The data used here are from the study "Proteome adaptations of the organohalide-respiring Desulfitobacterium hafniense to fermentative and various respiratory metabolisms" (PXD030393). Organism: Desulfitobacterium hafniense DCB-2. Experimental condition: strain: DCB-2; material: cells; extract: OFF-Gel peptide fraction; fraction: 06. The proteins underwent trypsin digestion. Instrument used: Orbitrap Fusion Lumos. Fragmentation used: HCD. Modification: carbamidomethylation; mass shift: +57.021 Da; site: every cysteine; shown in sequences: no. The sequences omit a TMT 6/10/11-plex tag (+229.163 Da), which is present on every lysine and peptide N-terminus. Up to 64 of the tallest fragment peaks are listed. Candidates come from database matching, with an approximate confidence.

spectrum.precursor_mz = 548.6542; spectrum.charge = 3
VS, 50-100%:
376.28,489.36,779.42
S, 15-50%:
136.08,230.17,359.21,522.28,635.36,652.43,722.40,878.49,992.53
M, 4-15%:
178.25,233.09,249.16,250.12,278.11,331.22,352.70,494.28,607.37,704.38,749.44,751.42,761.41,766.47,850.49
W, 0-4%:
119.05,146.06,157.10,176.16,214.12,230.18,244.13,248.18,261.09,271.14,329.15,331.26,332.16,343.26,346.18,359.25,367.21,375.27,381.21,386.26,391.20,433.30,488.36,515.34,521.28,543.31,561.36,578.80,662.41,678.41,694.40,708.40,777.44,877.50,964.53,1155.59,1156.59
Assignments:
y1 +K 376.28
y2 +I 489.36
y3 +Y 652.43
y4 +N 766.47
b1 +E 359.21
b2 +Y 522.28
b3 +I 635.36
b4 +S 722.40
b5 +G 779.42
b6 +V 878.49
b7 +N 992.53
b8 +Y 1155.59
y1-NH3 359.25
y4-NH3 749.44
b4-H2O 704.38
b5-H2O 761.41
a1 331.22
a2 494.28
a3 607.37
a4 694.40
a5 751.42
a6 850.49
a7 964.53
int(GV) 157.10
int(VN) 214.12
int(SGV) 244.13
int(NY-CO) 250.12
int(GVN) 271.14
int(NY) 278.11
int(NYI) 391.20
imm(Y) 136.08
tag ion 230.17
b8 13C 1156.59
Best hit: EYISGVNYIK
How sure: 99%
Other candidates: none close
Chemical formula: C71[13C]8H124N14[15N]2O21 | Calculated monoisotopic mass: 1642.9336 Da | Precursor mass error: +4.4 ppm | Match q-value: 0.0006